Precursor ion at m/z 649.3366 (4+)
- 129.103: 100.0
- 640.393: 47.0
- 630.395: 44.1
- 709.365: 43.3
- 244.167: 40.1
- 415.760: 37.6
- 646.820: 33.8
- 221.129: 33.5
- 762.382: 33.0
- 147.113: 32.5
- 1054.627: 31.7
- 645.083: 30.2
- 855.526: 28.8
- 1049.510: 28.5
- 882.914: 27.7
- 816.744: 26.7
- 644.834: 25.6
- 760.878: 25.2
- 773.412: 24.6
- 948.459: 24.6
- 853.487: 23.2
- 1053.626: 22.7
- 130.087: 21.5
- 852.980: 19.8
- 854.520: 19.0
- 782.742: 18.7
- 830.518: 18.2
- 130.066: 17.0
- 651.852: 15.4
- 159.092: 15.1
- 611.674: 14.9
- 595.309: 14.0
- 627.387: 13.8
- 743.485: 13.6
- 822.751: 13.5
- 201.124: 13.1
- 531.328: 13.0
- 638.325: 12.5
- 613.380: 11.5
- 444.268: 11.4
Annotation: {"129.103": "y1-H2O", "130.087": "y1-NH3", "147.113": "y1", "159.092": "imm(W)", "201.124": "internal SL", "221.129": "a2", "415.760": "y7²⁺", "531.328": "y4", "595.309": "y10²⁺", "630.395": "y5", "644.834": "p-H2O⁴⁺", "645.083": "p-NH3⁴⁺", "646.820": "b10²⁺", "651.852": "y11²⁺", "709.365": "y12²⁺", "743.485": "y6", "760.878": "b12²⁺", "762.382": "b6", "773.412": "y13²⁺", "782.742": "y19³⁺", "816.744": "b20³⁺", "830.518": "y7", "882.914": "b14²⁺", "948.459": "b7", "1049.510": "b8"}
Putative peptide: TFVREEWTKDIDEDSLVRVEK - secure
Chemical formula: C114H180N30O39; Calculated monoisotopic mass: 2593.3024 Da; Precursor error: +5.7 ppm; Measured neutral mass: 2593.317 Da

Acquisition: Source species: Desulfofundulus sp. TPOSR. Cleavage enzyme: trypsin. Run on Orbitrap Exploris 480, fragmented with HCD.